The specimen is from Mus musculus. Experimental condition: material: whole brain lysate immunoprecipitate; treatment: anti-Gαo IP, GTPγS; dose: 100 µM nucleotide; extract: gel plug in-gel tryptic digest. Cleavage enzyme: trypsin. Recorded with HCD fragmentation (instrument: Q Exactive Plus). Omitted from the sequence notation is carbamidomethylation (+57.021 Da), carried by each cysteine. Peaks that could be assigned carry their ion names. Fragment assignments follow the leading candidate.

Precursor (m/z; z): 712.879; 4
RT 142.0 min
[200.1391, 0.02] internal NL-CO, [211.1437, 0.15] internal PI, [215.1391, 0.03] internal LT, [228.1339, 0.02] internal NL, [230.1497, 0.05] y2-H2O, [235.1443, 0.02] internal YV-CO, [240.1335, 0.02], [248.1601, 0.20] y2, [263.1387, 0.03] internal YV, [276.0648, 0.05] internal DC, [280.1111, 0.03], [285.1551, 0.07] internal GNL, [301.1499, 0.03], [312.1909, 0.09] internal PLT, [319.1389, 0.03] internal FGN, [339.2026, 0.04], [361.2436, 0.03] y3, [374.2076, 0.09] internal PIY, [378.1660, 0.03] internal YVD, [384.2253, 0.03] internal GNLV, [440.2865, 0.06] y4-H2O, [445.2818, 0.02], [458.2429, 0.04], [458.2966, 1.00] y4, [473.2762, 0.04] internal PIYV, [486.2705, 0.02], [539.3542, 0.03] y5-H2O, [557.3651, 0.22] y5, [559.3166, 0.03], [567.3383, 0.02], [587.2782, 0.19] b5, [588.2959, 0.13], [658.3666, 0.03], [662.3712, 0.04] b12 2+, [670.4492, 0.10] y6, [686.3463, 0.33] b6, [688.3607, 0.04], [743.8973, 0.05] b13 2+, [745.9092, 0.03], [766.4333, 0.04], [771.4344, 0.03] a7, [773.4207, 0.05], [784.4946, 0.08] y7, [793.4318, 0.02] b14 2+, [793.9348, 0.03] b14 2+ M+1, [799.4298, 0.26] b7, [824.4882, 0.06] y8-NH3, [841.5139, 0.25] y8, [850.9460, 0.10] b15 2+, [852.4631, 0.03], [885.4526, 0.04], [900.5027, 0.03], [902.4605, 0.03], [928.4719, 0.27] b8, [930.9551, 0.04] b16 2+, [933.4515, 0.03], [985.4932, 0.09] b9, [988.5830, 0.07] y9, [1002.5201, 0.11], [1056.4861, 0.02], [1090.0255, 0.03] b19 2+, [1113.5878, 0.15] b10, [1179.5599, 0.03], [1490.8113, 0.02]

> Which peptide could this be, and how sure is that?
SRDVEVLEGKPIYVDCFGNLVPLTK
Match confidence: very high